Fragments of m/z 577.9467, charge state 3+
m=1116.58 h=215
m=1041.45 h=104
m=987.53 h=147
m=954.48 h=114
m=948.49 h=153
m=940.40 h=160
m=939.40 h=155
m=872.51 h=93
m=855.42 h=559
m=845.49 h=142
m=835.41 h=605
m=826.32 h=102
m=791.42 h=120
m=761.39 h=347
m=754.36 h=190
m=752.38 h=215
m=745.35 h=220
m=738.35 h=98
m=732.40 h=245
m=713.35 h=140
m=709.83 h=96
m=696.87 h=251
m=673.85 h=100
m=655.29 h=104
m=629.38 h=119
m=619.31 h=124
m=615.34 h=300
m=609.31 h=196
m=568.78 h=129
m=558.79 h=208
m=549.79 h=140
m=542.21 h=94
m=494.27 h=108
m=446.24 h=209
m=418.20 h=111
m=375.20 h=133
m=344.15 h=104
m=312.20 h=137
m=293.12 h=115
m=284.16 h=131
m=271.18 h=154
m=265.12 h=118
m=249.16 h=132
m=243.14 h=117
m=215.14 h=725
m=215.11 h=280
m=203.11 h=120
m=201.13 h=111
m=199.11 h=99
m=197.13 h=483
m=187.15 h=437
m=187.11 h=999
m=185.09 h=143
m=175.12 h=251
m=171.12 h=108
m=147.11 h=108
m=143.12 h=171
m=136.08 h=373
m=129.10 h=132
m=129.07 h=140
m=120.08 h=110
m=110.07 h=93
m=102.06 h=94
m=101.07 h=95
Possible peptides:
- EIADM[Oxidation]AHLPEYAAER | 99%
PTMs: oxidation on M5
Formula: C74H114N20O26S
Error: +14.4 ppm
Intensity explained: 29%
Backbone bonds with an ion: 9 of 14
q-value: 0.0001
Protein match: Riboflavin biosynthesis protein (ribF, A0AAW9JS48)
Position in protein: 136-150
Precursor neutral mass: 1730.818 Da
Fragment annotation:
ion	m/z
y1	175.12
y3	375.20
y4	446.24
y5	609.31
y6	738.35
y7	835.41
y7++	418.20
y8	948.49
y12++	709.83
y13++	745.35
b2	243.14
y13-CH4SO++	713.35
a1	102.06
a2	215.14
H immonium	110.07
Y immonium	136.08
Probably co-isolated: TPLIISGQAEK (2+), giving y1 147.11, b2 199.11, b3 312.20, y6 619.31, y7 732.40, y8 845.49

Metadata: The sample: material: bacterial cells; medium: meat simulation medium; time: exponential growth phase. Proteins were digested with trypsin. Which instrument and fragmentation? Q Exactive HF-X and HCD.